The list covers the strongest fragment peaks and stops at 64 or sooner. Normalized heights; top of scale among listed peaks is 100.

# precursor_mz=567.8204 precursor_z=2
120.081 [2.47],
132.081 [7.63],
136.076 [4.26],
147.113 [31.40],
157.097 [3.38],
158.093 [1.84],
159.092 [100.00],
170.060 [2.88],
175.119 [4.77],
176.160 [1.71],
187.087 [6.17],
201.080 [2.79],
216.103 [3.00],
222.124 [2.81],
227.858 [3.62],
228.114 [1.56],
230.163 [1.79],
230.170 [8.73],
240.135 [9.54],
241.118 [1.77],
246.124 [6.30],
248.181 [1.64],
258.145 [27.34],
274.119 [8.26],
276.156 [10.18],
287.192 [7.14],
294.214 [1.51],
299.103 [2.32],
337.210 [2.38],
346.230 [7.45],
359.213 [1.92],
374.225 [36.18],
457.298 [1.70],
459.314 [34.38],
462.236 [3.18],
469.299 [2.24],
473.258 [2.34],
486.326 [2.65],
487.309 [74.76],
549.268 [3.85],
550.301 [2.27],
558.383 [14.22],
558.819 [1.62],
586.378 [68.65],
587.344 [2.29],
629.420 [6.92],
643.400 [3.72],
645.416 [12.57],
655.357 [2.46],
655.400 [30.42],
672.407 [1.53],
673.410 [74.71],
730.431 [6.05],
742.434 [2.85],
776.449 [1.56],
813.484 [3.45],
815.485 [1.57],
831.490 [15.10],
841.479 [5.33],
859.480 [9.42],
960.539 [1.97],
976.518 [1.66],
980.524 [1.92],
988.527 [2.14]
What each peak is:
| m/z | ion |
|---|---|
| 175.119 | y1 |
| 462.236 | y4 |
| 549.268 | y5 |
| 487.309 | b2 |
| 586.378 | b3 |
| 673.410 | b4 |
| 337.210 | b4^2 |
| 831.490 | b6 |
| 960.539 | b7 |
| 158.093 | y1-NH3 |
| 469.299 | b2-H2O |
| 655.400 | b4-H2O |
| 742.434 | b5-H2O |
| 813.484 | b6-H2O |
| 459.314 | a2 |
| 558.383 | a3 |
| 645.416 | a4 |
| 558.819 | prec-H2O^2 |
| 230.170 | tag ion |
ID: EK[TMT6plex]VSSAER 90%
PTMs: a TMT 6/10/11-plex tag on K2
Chemical formula: C44[13C]4H84N13[15N]O17
Calculated monoisotopic mass: 1133.6243 Da
Precursor mass error: +1.7 ppm
Explained intensity: 51%
Cleavages seen: 5 of 7
Protein match: Uncharacterized protein, isoform A (Dmel\CG3679, Q9XZ22)
Position in protein: 61-68
Protein's organism: Drosophila melanogaster

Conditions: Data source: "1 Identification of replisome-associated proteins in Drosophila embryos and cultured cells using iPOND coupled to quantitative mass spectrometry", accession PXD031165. Derived from Drosophila melanogaster. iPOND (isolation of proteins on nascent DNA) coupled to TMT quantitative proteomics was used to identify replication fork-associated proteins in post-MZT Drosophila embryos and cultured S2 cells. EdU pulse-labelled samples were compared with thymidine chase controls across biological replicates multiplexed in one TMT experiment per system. Sample conditions: extract: iPOND streptavidin pull-down of EdU-labelled nascent chromatin; multiplexed conditions: EdU pulse and thymidine chase replicates. Digestion protease: trypsin. The data were collected using HCD fragmentation.